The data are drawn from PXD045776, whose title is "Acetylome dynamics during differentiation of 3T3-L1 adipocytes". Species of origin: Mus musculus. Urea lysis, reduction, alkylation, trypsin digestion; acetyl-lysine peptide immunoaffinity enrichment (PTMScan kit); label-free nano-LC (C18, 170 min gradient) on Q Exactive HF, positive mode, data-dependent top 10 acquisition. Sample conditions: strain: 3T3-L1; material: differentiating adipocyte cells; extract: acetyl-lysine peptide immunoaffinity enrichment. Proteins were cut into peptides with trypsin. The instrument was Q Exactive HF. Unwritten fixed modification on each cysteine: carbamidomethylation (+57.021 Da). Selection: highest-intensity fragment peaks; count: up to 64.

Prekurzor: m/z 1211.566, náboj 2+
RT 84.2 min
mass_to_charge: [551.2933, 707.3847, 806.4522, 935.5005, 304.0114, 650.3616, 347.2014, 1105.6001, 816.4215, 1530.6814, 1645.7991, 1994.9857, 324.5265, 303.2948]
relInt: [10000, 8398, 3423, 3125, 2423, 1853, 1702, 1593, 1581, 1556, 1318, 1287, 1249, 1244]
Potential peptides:
- LVSSENFDDYM[Oxidation]K[Acetyl]EVGVGFATR - 90%
Share of listed intensity explained: 74%
Bonds covered: 7 of 20
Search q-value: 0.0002
Protein: Fatty acid-binding protein, adipocyte (Fabp4, P04117)
Residues: 11-31
Protein's organism: Mus musculus
Neutral mass: 2421.117 Da
Ions assigned: 347.2014: y3, 551.2933: y5, 650.3616: y6, 707.3847: y7, 806.4522: y8, 935.5005: y9, 1105.6001: y10